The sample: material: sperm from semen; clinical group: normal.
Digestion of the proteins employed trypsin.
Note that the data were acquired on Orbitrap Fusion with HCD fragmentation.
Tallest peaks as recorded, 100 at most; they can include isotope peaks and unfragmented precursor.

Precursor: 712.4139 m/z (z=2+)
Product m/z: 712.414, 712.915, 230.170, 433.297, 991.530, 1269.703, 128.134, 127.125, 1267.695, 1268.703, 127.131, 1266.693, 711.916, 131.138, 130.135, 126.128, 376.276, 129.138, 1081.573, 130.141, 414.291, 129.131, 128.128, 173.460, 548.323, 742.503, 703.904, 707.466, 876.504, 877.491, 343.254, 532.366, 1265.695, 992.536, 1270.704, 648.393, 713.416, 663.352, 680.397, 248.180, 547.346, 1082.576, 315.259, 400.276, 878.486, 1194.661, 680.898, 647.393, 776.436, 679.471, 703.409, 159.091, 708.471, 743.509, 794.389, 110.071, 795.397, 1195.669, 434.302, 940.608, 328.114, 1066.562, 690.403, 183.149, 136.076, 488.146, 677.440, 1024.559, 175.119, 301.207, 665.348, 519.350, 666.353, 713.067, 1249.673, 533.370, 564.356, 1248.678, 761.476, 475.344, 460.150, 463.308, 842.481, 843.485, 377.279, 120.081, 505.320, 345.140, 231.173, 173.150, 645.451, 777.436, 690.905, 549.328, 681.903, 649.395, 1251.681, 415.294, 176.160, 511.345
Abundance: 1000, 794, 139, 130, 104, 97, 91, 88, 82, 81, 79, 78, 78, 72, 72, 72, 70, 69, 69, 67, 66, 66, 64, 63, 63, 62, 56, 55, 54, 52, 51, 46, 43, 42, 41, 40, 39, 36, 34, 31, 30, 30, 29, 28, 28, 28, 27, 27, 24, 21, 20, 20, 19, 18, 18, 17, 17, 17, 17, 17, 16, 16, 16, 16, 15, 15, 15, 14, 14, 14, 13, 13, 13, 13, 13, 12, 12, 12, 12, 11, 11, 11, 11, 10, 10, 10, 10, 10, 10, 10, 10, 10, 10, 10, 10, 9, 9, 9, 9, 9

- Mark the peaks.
  376.28 = y1 +K(+229.16), 433.30 = y2 +G, 548.32 = y3 +N(+0.98), 663.35 = y4 +D, 776.44 = y5 +I, 877.49 = y6 +T, 1024.56 = y7 +F, 1081.57 = y8 +G, 343.25 = b1 +(+229.16)-L, 400.28 = b2 +G, 547.35 = b3 +F, 648.39 = b4 +T, 761.48 = b5 +I, 876.50 = b6 +D, 991.53 = b7 +N(+0.98), 315.26 = a1, 519.35 = a3, 703.41 = precursor-H2O^2, 703.90 = precursor-NH3^2, 712.41 = precursor^2, 120.08 = imm. F, 230.17 = tag ion, 126.13 = tag reporter, 127.13 = tag reporter, 127.13 = tag reporter, 128.13 = tag reporter, 128.13 = tag reporter, 129.13 = tag reporter, 129.14 = tag reporter, 130.14 = tag reporter, 130.14 = tag reporter, 131.14 = tag reporter, 231.17 = tag ion M+1, 377.28 = y1 M+1, 434.30 = y2 M+1, 549.33 = y3 M+1, 649.40 = b4 M+1, 712.92 = precursor^2 M+1, 713.42 = precursor^2 M+2, 777.44 = y5 M+1, 878.49 = y6 M+1, 992.54 = b7 M+1, 1082.58 = y8 M+1

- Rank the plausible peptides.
  (+229.16)-LGFTIDN(+0.98)GK(+229.16) (99%)